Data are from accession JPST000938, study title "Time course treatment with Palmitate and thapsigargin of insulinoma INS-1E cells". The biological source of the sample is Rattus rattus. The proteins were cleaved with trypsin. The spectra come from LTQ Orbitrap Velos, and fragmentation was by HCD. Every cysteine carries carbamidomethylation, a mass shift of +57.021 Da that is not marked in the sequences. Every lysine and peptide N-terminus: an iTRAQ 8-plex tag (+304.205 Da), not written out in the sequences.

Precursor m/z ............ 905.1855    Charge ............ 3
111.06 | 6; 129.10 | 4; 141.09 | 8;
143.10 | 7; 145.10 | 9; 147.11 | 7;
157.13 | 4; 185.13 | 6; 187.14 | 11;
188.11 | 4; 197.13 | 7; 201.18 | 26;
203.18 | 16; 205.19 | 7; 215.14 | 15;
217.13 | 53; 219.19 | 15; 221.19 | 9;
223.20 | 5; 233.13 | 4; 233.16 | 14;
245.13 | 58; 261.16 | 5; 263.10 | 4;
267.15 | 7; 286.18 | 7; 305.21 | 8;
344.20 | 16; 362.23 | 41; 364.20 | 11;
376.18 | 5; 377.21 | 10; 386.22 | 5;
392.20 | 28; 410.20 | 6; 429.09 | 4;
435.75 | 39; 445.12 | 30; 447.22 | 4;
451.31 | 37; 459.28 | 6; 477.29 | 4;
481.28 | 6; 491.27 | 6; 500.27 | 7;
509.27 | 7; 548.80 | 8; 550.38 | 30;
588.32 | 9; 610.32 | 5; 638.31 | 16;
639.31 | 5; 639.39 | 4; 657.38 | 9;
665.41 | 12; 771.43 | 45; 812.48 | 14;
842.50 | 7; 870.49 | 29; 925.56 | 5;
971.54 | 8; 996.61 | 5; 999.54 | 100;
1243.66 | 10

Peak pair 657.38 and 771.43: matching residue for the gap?
Between the peaks lies a gap of 114.05, matching asparagine (N), for which the residue mass is 114.04.

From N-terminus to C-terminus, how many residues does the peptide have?
It contains 19 residues.

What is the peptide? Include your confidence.
* GPPTNVEPFFITLALFDVK, probability 99%

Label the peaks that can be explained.
451.31  y1
550.38  y2
665.41  y3
812.48  y4
925.56  y5
996.61  y6
362.23  b1
459.28  b2
657.38  b4
771.43  b5
870.49  b6
999.54  b7
1243.66  b9
842.50  a6
971.54  a7
286.18  internal TLA
376.18  internal LFD
392.20  internal PFF
410.20  internal PPTN
447.22  internal ALFD
509.27  internal FFIT
638.31  internal PPTNVE
305.21  cleaved tag
639.31  internal PPTNVE isotope

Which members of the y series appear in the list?
y1, y2, y3, y4, y5 and y6.

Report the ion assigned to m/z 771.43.
The peak at m/z 771.43 is b5: the first 5 residues (GPPTN), charge 1+.

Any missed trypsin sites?
Missed sites: 0.

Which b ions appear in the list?
b1, b2, b4, b5, b6, b7 and b9.